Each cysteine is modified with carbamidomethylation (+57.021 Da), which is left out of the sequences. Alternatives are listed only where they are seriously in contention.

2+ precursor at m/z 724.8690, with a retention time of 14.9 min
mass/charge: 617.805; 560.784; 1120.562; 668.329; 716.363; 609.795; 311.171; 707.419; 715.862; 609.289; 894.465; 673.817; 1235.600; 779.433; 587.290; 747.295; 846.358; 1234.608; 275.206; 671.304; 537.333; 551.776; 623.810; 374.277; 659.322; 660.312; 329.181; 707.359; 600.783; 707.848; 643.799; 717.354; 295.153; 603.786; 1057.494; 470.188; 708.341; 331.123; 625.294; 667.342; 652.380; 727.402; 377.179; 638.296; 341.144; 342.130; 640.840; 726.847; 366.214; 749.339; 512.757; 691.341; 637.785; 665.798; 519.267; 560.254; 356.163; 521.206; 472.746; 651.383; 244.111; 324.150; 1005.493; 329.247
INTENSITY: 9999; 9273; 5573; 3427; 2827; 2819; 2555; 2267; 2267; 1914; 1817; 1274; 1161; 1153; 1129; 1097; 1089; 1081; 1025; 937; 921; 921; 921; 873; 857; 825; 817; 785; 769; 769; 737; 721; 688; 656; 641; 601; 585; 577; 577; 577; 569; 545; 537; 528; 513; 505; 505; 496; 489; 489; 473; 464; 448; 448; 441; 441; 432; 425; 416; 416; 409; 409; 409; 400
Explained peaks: y2 (275.206), b3-H2O (311.171), b3 (329.181), NPE internal (341.144), PED internal (342.130), y3 (374.277), NYV internal (377.179), PEDQ internal (470.188), y4 (537.333), y9-H2O²⁺ (551.776), y9²⁺ (560.784), y10-NH3²⁺ (609.289), y10-NH3²⁺ isotope (609.795), y10²⁺ (617.805), y5 (651.383), y11-H2O²⁺ (659.322), y11²⁺ (668.329), p-H2O²⁺ (715.862), p-NH3²⁺ (716.363), PEDQNY internal (747.295), y6 (779.433), y7 (894.465), y8-H2O (1005.493), y9 (1120.562), y10 (1234.608), y10 isotope (1235.600)
First choice: LTNPEDQNYVKK
Est. probability: 99%
Molecular formula: C63H101N17O22 | Calculated mass: 1447.7307 Da | Precursor error: -5.0 ppm | Matched intensity: 69% | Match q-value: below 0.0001 | Precursor neutral mass: 1447.723 Da

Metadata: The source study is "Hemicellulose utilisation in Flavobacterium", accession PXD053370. The sample is from Flavobacterium sp. F52. Experimental condition: strain: DSM2064 (UW101); material: whole cells; medium: minimal A medium with xyloglucan. Protease: trypsin. Instrument used: Orbitrap Fusion.